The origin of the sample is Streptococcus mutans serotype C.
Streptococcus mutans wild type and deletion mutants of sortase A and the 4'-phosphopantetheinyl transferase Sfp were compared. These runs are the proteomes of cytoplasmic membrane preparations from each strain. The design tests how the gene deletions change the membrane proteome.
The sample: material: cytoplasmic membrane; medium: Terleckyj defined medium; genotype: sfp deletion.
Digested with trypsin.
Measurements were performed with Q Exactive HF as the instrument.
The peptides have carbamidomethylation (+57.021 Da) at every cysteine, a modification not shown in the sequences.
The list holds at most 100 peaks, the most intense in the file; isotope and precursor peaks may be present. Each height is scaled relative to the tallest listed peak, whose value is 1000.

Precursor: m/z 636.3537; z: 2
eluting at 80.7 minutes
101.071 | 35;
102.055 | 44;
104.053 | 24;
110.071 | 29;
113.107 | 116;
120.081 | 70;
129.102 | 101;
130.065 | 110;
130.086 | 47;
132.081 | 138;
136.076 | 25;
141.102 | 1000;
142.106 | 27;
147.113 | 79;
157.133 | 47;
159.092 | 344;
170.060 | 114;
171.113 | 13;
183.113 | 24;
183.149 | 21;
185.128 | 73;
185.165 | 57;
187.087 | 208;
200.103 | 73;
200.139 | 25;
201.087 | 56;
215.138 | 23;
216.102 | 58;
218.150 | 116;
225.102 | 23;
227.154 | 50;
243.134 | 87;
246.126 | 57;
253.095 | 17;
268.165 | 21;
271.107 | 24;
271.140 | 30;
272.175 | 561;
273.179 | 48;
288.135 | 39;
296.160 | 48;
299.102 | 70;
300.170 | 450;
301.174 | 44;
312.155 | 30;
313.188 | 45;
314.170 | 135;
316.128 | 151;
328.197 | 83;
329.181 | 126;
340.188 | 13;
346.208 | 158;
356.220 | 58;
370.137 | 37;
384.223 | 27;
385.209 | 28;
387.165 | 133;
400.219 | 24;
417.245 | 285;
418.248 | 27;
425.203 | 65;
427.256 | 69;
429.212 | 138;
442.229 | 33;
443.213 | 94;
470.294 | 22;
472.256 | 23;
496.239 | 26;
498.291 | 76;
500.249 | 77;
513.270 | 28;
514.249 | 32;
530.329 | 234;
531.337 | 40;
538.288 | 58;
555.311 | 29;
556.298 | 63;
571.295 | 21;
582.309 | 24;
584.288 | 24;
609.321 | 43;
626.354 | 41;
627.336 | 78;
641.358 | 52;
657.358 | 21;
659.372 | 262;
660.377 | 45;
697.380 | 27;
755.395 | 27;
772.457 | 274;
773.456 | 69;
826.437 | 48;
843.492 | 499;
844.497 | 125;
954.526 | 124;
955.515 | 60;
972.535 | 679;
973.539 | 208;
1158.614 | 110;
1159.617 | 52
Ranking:
- IWEALELAQAK [secure, 99%]
Calculated monoisotopic mass: 1270.6921 Da
Precursor error: +0.6 ppm
Explained intensity: 69%
Backbone bonds with an ion: 10 of 10
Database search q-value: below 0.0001
Species: Streptococcus mutans
Residues the ladder does not order: none
Labelled peaks: 972.535 is y9, 272.175 is a2, 843.492 is y8, 300.170 is b2, 159.092 is imm W, 417.245 is y4, 772.457 is y7, 659.372 is y6, 530.329 is y5, 973.539 is y9 M+1, 346.208 is y3, 316.128 is WE internal, 429.212 is b3, 314.170 is EAL internal, 387.165 is WEA internal, 329.181 is y3-17, 844.497 is y8 M+1, 954.526 is y9-18, 218.150 is y2, 1158.614 is y10, 129.102 is y1-18, 443.213 is EALE internal, 243.134 is LE internal, 328.197 is y3-18, 147.113 is y1, 500.249 is b4, 200.103 is AQ internal, 185.128 is AL internal, 773.456 is y7 M+1, 427.256 is ALEL internal, 955.515 is y9-17, 356.220 is LEL internal, 201.087 is EA internal, 641.358 is y6-18, 1159.617 is y10 M+1, 273.179 is a2 M+1, 296.160 is EAL-18 internal, 157.133 is AL-28 internal, 130.086 is y1-17, 313.188 is LAQ internal, 660.377 is y6 M+1, 102.055 is imm E, 301.174 is b2 M+1, 531.337 is y5 M+1, 288.135 is WE-28 internal, 101.071 is imm Q, 442.229 is ELAQ internal, 271.140 is AQA internal, 384.223 is LAQA internal, 418.248 is y4 M+1, 200.139 is y2-18, 400.219 is y4-17, 215.138 is LE-28 internal, 472.256 is a4, 571.295 is y10-17(2+)